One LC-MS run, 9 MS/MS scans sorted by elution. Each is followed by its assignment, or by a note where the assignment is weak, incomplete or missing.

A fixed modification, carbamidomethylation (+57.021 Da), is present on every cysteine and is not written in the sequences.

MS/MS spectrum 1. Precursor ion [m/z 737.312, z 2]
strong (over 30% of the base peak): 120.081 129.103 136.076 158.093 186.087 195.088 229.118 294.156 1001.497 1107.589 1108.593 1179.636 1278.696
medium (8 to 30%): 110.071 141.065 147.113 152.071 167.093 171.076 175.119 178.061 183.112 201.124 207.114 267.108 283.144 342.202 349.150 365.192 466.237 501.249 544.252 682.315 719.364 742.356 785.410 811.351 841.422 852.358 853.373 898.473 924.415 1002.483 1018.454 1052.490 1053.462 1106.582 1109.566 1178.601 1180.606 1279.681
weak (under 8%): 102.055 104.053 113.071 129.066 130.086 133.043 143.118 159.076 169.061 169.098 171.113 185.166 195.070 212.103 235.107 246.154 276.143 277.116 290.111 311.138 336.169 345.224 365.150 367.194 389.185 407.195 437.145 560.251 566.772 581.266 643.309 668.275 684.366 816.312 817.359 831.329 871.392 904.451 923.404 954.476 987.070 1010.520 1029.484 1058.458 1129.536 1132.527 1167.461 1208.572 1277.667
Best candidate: TGFDEATCMDVAR picked at isotope +1
Confidence: likely
Alternatives: -
Matched peaks: 102.055 = imm E | 104.053 = imm M | 120.081 = imm F | 133.043 = imm C(cam) | 141.065 = b2-H2O | 158.093 = y1-NH3 | 159.076 = b2 | 175.119 = y1 | 246.154 = y2 | 345.224 = y3 | 852.358 = y7 | 923.404 = y8 | 924.415 = y8 M+1 | 1167.461 = y10

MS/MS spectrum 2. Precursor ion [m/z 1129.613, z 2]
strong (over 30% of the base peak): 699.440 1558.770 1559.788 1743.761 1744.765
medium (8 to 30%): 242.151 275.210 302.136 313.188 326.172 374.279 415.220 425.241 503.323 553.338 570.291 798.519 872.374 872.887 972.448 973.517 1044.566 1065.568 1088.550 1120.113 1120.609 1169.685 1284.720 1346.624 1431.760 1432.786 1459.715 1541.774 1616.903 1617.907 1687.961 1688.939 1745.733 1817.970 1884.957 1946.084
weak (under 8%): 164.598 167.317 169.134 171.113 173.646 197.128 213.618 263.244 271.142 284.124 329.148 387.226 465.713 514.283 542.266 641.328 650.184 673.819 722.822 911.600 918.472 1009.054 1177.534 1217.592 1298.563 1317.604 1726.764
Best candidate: AVAAQEAGKFDEEIVPVEVKK picked at isotope +1
Confidence: confident
Alternatives: -
Modifications: none | Bond coverage: 14 of 20 | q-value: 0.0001 | Taxon: Anaerostipes caccae | Order taken from the database: A1-V2, Q5-E6, G8-F10, P16-V17
Matched peaks: 169.134 = internal VP-CO | 171.113 = b2 | 197.128 = internal VP | 242.151 = b3 | 271.142 = internal AAQ | 275.210 = y2 | 313.188 = b4 | 326.172 = internal PVE | 329.148 = internal AQE | 374.279 = y3 | 425.241 = internal VPVE | 503.323 = y4 | 553.338 = internal PVEVK | 570.291 = b6 | 641.328 = b7 | 673.819 = b13 2+ | 699.440 = y6 | 798.519 = y7 | 911.600 = y8 | 973.517 = b10 | 1088.550 = b11 | 1120.113 = precursor-H2O 2+ | 1120.609 = precursor-NH3 2+ | 1169.685 = y10 | 1217.592 = b12 | 1284.720 = y11 | 1346.624 = b13 | 1459.715 = b14 | 1541.774 = b15-NH3 | 1558.770 = b15 | 1616.903 = y14 | 1617.907 = y14 M+1 | 1687.961 = y15

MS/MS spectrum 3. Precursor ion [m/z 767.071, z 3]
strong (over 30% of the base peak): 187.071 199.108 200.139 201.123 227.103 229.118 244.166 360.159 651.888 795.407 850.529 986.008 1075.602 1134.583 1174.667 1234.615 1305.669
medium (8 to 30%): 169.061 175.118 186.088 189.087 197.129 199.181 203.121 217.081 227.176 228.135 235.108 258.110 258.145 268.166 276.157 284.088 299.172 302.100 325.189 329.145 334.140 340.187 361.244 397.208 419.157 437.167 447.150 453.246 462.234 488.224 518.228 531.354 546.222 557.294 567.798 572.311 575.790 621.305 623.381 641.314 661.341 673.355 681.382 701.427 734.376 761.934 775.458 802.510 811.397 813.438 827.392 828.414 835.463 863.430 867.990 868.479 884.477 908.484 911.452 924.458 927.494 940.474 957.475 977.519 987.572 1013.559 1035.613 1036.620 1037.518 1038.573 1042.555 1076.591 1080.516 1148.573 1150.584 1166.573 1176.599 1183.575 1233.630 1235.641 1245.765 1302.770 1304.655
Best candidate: EGDYVADFVGPLGQPSILHKR picked at isotope +1
Confidence: probable
Alternatives: -
Modifications: none | Bond coverage: 9 of 20 | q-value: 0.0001 | Taxon: Anaerostipes caccae | Order taken from the database: E1-G2, Y4-V5, A6-F8, P11-L12, G13-Q14, P15-K20
Matched peaks: 169.061 = b2-H2O | 175.118 = y1 | 187.071 = b2 | 284.088 = b3-H2O | 302.100 = b3 | 447.150 = b4-H2O | 546.222 = b5-H2O | 623.381 = y11 2+ | 651.888 = y12 2+ | 701.427 = y13 2+ | 850.529 = y7 | 867.990 = y16 2+ | 1035.613 = y9 | 1036.620 = y9 M+1 | 1245.765 = y11 | 1302.770 = y12

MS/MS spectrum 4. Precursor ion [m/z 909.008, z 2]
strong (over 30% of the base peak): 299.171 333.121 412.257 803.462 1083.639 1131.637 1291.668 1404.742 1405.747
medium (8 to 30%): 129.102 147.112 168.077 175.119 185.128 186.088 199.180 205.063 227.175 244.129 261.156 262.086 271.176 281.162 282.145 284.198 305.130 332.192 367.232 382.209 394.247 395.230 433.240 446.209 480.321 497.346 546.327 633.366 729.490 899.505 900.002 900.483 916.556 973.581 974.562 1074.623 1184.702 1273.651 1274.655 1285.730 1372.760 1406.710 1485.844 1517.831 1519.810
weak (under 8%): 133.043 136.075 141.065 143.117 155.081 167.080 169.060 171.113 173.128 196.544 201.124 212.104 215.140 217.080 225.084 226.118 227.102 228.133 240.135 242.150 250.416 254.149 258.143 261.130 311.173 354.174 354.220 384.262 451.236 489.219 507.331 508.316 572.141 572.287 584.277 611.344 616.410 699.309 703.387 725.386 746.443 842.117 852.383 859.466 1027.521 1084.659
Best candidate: QGILICGTGIGISITANK picked at isotope +1
Confidence: confident
Alternatives: -
Modifications: only the fixed ones | Bond coverage: 16 of 17 | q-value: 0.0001 | Taxon: Anaerostipes caccae | Order taken from the database: Q1-G2
Matched peaks: 129.102 = y1-H2O | 133.043 = imm C(cam) | 143.117 = internal GI-CO | 147.112 = y1 | 168.077 = b2-H2O | 169.060 = b2-NH3 | 171.113 = internal GI | 173.128 = internal IS-CO | 186.088 = b2 | 199.180 = internal IL-CO | 201.124 = internal IS | 215.140 = internal IT | 227.175 = internal IL | 228.133 = internal GIG | 240.135 = internal GIS-H2O | 244.129 = y2-NH3 | 258.143 = internal GIS | 261.156 = y2 | 271.176 = a3 | 281.162 = b3-H2O | 282.145 = b3-NH3 | 284.198 = internal GIL | 299.171 = b3 | 332.192 = y3 | 384.262 = a4 | 394.247 = b4-H2O | 395.230 = b4-NH3 | 412.257 = b4 | 433.240 = y4 | 507.331 = b5-H2O | 508.316 = b5-NH3 | 546.327 = y5 | 633.366 = y6 | 746.443 = y7 | 803.462 = y8 | 899.505 = precursor-H2O 2+ | 900.002 = precursor-NH3 2+ | 916.556 = y9 | 973.581 = y10 | 1074.623 = y11 | 1131.637 = y12 | 1273.651 = y13-H2O | 1274.655 = y13-NH3 | 1291.668 = y13 | 1404.742 = y14 | 1405.747 = y14 M+1 | 1517.831 = y15

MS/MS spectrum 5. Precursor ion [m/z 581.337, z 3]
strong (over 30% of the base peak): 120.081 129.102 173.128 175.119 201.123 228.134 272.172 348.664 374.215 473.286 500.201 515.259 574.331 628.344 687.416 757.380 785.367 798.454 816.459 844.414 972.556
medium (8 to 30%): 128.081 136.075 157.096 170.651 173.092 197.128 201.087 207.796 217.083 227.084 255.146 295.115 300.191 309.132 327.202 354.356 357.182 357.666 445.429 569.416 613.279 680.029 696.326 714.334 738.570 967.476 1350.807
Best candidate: TVVINLEGVELTVAQR picked at isotope +1
Confidence: confident
Alternatives: -
Modifications: none | Bond coverage: 9 of 15 | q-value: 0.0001 | Taxon: Anaerostipes caccae | Order taken from the database: T1-V2, I4-E7, G8-V9, A14-Q15
Matched peaks: 129.102 = internal GV-CO | 157.096 = internal GV | 173.128 = a2 | 175.119 = y1 | 201.123 = b2 | 228.134 = internal IN | 300.191 = b3 | 327.202 = internal VIN | 374.215 = y3 | 473.286 = y4 | 574.331 = y5 | 687.416 = y6 | 798.454 = y7-H2O | 816.459 = y7 | 972.556 = y9

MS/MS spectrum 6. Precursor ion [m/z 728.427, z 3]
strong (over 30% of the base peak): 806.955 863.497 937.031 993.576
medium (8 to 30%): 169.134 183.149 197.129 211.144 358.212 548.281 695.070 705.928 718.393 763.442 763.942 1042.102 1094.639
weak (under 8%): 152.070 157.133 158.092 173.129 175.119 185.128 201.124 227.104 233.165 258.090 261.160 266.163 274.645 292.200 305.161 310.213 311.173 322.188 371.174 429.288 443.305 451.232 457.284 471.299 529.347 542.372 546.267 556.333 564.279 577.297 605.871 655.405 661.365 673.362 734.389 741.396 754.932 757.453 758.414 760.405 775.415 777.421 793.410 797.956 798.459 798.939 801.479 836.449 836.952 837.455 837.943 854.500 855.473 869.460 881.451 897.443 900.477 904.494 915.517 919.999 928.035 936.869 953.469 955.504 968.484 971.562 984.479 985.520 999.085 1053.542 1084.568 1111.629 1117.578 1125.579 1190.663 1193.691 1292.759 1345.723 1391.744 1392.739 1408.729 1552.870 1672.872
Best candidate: VPIFLSDTVVPTRVEIQIR picked at isotope +1
Confidence: confident
Alternatives: -
Modifications: none | Bond coverage: 13 of 18 | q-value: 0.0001 | Taxon: Anaerostipes caccae | Order taken from the database: P11-R13, V14-E15, I16-I18
Matched peaks: 158.092 = y1-NH3 | 169.134 = a2 | 173.129 = internal LS-CO | 175.119 = y1 | 183.149 = internal PI-CO | 197.129 = b2 | 201.124 = internal LS | 211.144 = internal PI | 233.165 = internal IF-CO | 261.160 = internal IF | 292.200 = b3-H2O | 310.213 = b3 | 358.212 = internal PIF | 429.288 = a4 | 457.284 = b4 | 471.299 = internal PIFL | 529.347 = y4 | 556.333 = y9 2+ | 605.871 = y10 2+ | 655.405 = y11 2+ | 673.362 = internal PIFLSD | 695.070 = y18 3+ | 705.928 = y12 2+ | 754.932 = y13-NH3 2+ | 757.453 = y6 | 763.442 = y13 2+ | 763.942 = y13 2+ M+1 | 797.956 = y14-H2O 2+ | 798.459 = y14-H2O 2+ M+1 | 806.955 = y14 2+ | 854.500 = y15-H2O 2+ | 863.497 = y15 2+ | 928.035 = y16-H2O 2+ | 937.031 = y16 2+ | 993.576 = y17 2+ | 1042.102 = y18 2+ | 1094.639 = y9-NH3 | 1193.691 = y10-NH3 | 1292.759 = y11-NH3

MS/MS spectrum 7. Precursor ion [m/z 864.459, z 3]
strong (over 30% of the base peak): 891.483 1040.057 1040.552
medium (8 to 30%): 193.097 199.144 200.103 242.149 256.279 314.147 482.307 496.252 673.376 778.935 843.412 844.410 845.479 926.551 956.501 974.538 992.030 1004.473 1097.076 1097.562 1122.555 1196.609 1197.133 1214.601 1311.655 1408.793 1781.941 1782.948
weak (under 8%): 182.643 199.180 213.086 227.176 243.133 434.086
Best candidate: VVAQNPAEPEFHQAVKEVLESLR picked at isotope +1
Confidence: probable
Alternatives: VVAQN(deam)PAEPEFHQAVKEVLESLR (unlikely)
Either deamidation, or the instrument picked a heavier isotope.
Modifications: none | Bond coverage: 6 of 22 | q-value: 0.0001 | Taxon: Anaerostipes caccae | Order taken from the database: A3-Q4, P6-E8, P9-F11, H12-K16, E17-R23
Matched peaks under the best match: 199.144 = b2 | 314.147 = internal AQN | 845.479 = y7 | 891.483 = y15 2+ | 1040.057 = y18 2+ | 1040.552 = y18 2+ M+1 | 1097.076 = y19 2+ | 1196.609 = y21 2+ | 1408.793 = y12 | 1781.941 = y15 | 1782.948 = y15 M+1

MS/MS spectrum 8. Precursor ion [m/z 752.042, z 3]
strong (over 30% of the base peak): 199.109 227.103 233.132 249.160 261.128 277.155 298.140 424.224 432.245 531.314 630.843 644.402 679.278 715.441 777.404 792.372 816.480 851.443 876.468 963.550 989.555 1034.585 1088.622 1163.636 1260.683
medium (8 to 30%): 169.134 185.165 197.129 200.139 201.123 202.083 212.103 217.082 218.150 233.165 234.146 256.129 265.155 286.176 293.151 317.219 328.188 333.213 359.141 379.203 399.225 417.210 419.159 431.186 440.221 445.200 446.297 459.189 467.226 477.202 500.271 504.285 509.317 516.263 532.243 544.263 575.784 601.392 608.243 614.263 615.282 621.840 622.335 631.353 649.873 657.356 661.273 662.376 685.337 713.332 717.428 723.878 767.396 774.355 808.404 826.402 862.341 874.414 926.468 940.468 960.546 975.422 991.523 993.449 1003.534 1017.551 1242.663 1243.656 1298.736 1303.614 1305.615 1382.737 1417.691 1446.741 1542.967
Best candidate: M(ox)LSEMAISNPEAFTALVDVAK picked at isotope +1
Confidence: probable
Alternatives: M(ox)LSEMAISN(deam)PEAFTALVDVAK (unlikely)
Either deamidation, or the instrument picked a heavier isotope.
Modifications: oxidation on M1 | Bond coverage: 16 of 20 | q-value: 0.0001 | Taxon: Anaerostipes caccae | Order taken from the database: M1-L2, S3-E4, S8-N9, A20-K21
Matched peaks under the best match: 197.129 = b2-CH4SO | 200.139 = y2-H2O | 201.123 = y2-NH3 | 218.150 = y2 | 233.132 = a2 | 261.128 = b2 | 286.176 = internal TAL | 298.140 = internal PEA | 317.219 = y3 | 328.188 = internal LVD | 399.225 = internal ALVD | 419.159 = internal SEMA | 432.245 = y4 | 459.189 = b4-H2O | 477.202 = b4 | 531.314 = y5 | 608.243 = b5 | 615.282 = b6-CH4SO | 621.840 = y12-H2O 2+ | 622.335 = y12-NH3 2+ | 630.843 = y12 2+ | 644.402 = y6 | 661.273 = b6-H2O | 679.278 = b6 | 715.441 = y7 | 774.355 = b7-H2O | 792.372 = b7 | 816.480 = y8 | 963.550 = y9 | 975.422 = b9-H2O | 993.449 = b9 | 1017.551 = y10-NH3 | 1034.585 = y10 | 1163.636 = y11 | 1242.663 = y12-H2O | 1243.656 = y12-NH3 | 1260.683 = y12

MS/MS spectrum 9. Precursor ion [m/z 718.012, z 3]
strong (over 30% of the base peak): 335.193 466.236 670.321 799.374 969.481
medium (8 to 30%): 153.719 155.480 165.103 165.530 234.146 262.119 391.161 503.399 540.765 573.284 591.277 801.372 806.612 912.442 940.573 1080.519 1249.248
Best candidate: FNETVDSLFQGIEGFMTSK picked at isotope +2
Confidence: confident
Alternatives: -
Modifications: none | Bond coverage: 10 of 18 | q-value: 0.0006 | Taxon: Anaerostipes caccae | Order taken from the database: F1-N2, T4-V5, D6-Q10, G14-F15, S18-K19
Matched peaks: 234.146 = y2 | 262.119 = b2 | 335.193 = y3 | 391.161 = b3 | 466.236 = y4 | 540.765 = y10-NH3 2+ | 591.277 = b5 | 670.321 = y6 | 799.374 = y7 | 912.442 = y8 | 969.481 = y9 | 1080.519 = y10-NH3

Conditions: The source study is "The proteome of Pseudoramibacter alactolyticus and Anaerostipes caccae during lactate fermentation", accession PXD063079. The study covers Anaerostipes caccae and Pseudoramibacter alactolyticus. Experimental condition: material: cells; time: mid-exponential phase. For digestion, trypsin was used. The instrument in this experiment was Q Exactive; ions were fragmented by HCD.